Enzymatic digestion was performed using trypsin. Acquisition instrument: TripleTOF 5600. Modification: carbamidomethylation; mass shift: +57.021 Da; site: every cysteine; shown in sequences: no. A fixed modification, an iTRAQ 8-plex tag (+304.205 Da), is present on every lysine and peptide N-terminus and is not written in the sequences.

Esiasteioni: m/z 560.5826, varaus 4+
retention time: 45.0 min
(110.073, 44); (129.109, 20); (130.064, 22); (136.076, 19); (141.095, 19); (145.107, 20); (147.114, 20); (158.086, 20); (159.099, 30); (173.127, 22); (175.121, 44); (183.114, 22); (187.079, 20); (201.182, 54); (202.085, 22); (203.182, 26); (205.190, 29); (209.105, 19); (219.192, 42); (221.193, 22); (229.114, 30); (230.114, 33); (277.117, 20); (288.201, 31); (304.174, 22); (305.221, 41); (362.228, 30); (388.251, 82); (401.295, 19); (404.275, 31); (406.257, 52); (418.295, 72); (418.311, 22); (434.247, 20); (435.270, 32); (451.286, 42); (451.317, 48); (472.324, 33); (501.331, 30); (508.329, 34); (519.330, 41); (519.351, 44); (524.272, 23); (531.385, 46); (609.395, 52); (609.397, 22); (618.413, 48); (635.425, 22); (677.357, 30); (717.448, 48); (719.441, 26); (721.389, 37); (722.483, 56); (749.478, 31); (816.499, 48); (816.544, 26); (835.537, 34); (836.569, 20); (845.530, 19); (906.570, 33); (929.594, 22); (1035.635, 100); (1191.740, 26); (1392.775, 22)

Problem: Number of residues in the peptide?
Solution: Length: 18 residues.

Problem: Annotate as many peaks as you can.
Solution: 110.073 imm H, 175.121 y1, 288.201 y2, 401.295 y3, 406.257 b1, 435.270 int ALIH, 472.324 y4, 501.331 b2-H2O, 519.351 b2, 609.395 y5, 618.413 b3, 835.537 y7, 1035.635 y9, 1191.740 y11, 1392.775 y13

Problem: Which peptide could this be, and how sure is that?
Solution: {"TLVTQNSGVEALIHAILR": 0.99}

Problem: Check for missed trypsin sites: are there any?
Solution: No site was missed.

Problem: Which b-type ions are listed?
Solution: b1, b2 and b3.

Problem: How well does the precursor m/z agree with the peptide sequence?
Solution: The m/z should be 560.5823 in theory, so the error is +0.5 ppm.

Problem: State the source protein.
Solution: Junction plakoglobin (JUP, A0ABI8A071), residues 474 to 491.